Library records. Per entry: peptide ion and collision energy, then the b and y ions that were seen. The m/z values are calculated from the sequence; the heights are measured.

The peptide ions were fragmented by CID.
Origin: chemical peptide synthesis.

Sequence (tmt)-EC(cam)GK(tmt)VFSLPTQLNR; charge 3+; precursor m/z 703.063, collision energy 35
289.16	0.017 [y2]
359.21	0.155 [b1]
364.71	0.034 [y6(2+)]
402.25	0.052 [y3]
467.27	0.379 [b4(2+)]
516.80	0.535 [b5(2+)]
519.24	0.086 [b2]
530.30	0.052 [y4]
576.26	0.293 [b3]
587.83	0.017 [y10(2+)]
590.33	0.689 [b6(2+)]
631.35	0.121 [y5]
633.85	1.000 [b7(2+)]
690.39	0.896 [b8(2+)]
728.40	1.000 [y6]
738.92	0.052 [b9(2+)]
766.46	0.052 [y11(2+)]
789.44	0.241 [b10(2+)]
794.97	0.276 [y12(2+)]
841.49	0.224 [y7]
853.47	0.586 [b11(2+)]
874.99	0.776 [y13(2+)]
910.01	0.121 [b12(2+)]
928.52	0.396 [y8]
933.52	0.034 [b4]
967.03	0.552 [b13(2+)]
1032.59	0.052 [b5]
1075.59	0.362 [y9]
1174.66	0.155 [y10]
1179.66	0.034 [b6]
1266.69	0.052 [b7]
1379.78	0.086 [b8]

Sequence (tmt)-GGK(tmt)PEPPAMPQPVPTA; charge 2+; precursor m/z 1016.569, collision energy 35
288.16	0.020 [y3]
484.28	0.060 [y5]
596.86	0.040 [b8(2+)]
662.38	0.180 [b9(2+)]
701.47	0.070 [b3]
709.39	0.120 [y7]
710.90	0.040 [b10(2+)]
774.93	0.530 [b11(2+)]
823.46	0.090 [b12(2+)]
840.43	0.050 [y8]
872.99	1.000 [b13(2+)]
873.48	0.540 [y15(2+)]
927.57	0.270 [b5]
972.04	0.120 [b15(2+)]
1105.57	0.140 [y11]
1192.71	0.090 [b8]
1323.75	0.520 [b9]
1331.67	0.030 [y13]
1548.86	0.160 [b11]
1744.98	0.060 [b13]
1745.95	0.030 [y15]

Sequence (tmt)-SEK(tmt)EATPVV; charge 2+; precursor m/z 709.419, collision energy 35
314.21	0.080 [y3]
317.20	0.010 [b1]
415.26	0.020 [y4]
446.24	0.050 [b2]
466.78	0.140 [b4(2+)]
502.29	0.200 [b5(2+)]
552.82	0.820 [b6(2+)]
601.35	0.080 [b7(2+)]
615.33	0.010 [y6]
650.88	1.000 [b8(2+)]
932.55	0.030 [b4]
972.59	0.040 [y7]
1003.58	0.080 [b5]
1104.63	0.280 [b6]

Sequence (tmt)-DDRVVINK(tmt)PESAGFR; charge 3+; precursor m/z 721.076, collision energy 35
345.20	0.219 [b1]
460.22	0.156 [b2]
537.28	0.156 [y5]
560.82	0.062 [y8(2+)]
616.33	0.062 [b3]
617.84	0.062 [y9(2+)]
666.32	0.062 [y6]
674.38	0.094 [y10(2+)]
699.93	1.000 [b8(2+)]
748.45	0.031 [b9(2+)]
763.37	0.156 [y7]
773.45	0.094 [y12(2+)]
812.97	0.219 [b10(2+)]
814.46	0.062 [b5]
851.50	0.406 [y13(2+)]
856.49	0.031 [b11(2+)]
892.01	0.062 [b12(2+)]
909.02	0.406 [y14(2+)]
920.52	0.125 [b13(2+)]
927.55	0.031 [b6]
994.05	0.281 [b14(2+)]

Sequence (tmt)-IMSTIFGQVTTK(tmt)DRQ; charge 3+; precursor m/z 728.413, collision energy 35
303.18	0.200 [y2]
343.25	0.100 [b1]
388.23	0.010 [y4(2+)]
418.20	0.030 [y3]
438.76	0.010 [y5(2+)]
474.29	0.070 [b2]
489.28	0.030 [y6(2+)]
538.82	0.030 [y7(2+)]
561.33	0.070 [b3]
602.85	0.040 [y8(2+)]
631.36	0.420 [y9(2+)]
662.37	0.170 [b4]
704.89	0.130 [y10(2+)]
761.43	0.050 [y11(2+)]
775.46	0.270 [y4]
811.96	0.060 [y12(2+)]
855.47	0.170 [y13(2+)]
876.51	0.060 [y5]
883.52	0.080 [b12(2+)]
920.99	0.480 [y14(2+)]
922.53	0.190 [b6]
941.03	1.000 [b13(2+)]
977.56	0.300 [y6]
979.55	0.090 [b7]
1019.08	0.440 [b14(2+)]
1076.63	0.050 [y7]
1107.61	0.090 [b8]
1204.68	0.010 [y8]
1206.68	0.040 [b9]
1261.71	0.050 [y9]
1307.72	0.010 [b10]
1408.77	0.040 [y10]

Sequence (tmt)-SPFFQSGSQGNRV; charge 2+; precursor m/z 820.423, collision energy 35
317.20	0.320 [b1]
388.23	0.020 [y3]
445.25	0.040 [y4]
540.27	0.010 [y10(2+)]
561.32	0.120 [b3]
573.31	0.030 [y5]
613.80	0.010 [y11(2+)]
660.34	0.050 [y6]
662.33	0.120 [y12(2+)]
708.39	0.160 [b4]
717.36	0.090 [y7]
761.88	0.430 [b12(2+)]
804.40	0.190 [y8]
836.45	0.170 [b5]
923.48	0.100 [b6]
932.45	0.160 [y9]
980.50	0.050 [b7]
1067.54	0.080 [b8]
1079.52	0.180 [y10]
1195.59	0.090 [b9]
1226.59	0.050 [y11]
1252.62	0.030 [b10]
1323.64	1.000 [y12]
1366.66	0.020 [b11]

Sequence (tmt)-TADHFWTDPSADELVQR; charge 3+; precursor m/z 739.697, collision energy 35
303.18	0.012 [y2]
327.67	0.120 [b4(2+)]
331.22	0.012 [b1]
401.21	0.157 [b5(2+)]
402.25	0.036 [y3]
494.25	0.169 [b6(2+)]
507.76	0.157 [y9(2+)]
515.33	0.036 [y4]
517.28	0.120 [b3]
544.77	0.120 [b7(2+)]
565.28	0.108 [y10(2+)]
602.29	1.000 [b8(2+)]
615.80	0.024 [y11(2+)]
644.37	0.060 [y5]
650.81	0.024 [b9(2+)]
654.34	0.157 [b4]
694.33	0.048 [b10(2+)]
708.84	0.108 [y12(2+)]
729.85	0.024 [b11(2+)]
759.40	0.048 [y6]
782.38	0.036 [y13(2+)]
787.36	0.036 [b12(2+)]
801.41	0.120 [b5]
830.44	0.036 [y7]
850.90	0.012 [y14(2+)]
851.88	0.036 [b13(2+)]
908.42	0.048 [b14(2+)]
917.47	0.048 [y8]
957.96	0.024 [b15(2+)]
987.49	0.024 [b6]
1014.52	0.554 [y9]
1021.99	0.048 [b16(2+)]
1088.54	0.024 [b7]
1129.55	0.096 [y10]
1203.56	0.072 [b8]
1230.60	0.108 [y11]
1416.68	0.036 [y12]

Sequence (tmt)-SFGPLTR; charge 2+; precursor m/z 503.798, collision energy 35
175.12	0.380 [y1]
276.17	0.050 [y2]
317.20	0.240 [b1]
389.25	0.010 [y3]
464.27	0.320 [b2]
486.30	0.280 [y4]
521.29	0.770 [b3]
543.32	0.260 [y5]
618.34	0.070 [b4]
690.39	0.380 [y6]
731.43	1.000 [b5]
832.48	0.550 [b6]

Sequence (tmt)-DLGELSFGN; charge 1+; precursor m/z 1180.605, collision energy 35
345.20	0.100 [b1]
458.28	0.170 [b2]
515.30	0.220 [b3]
644.35	1.000 [b4]
757.43	0.840 [b5]
836.41	0.040 [y8]
844.46	0.760 [b6]
991.53	0.460 [b7]
1048.55	0.650 [b8]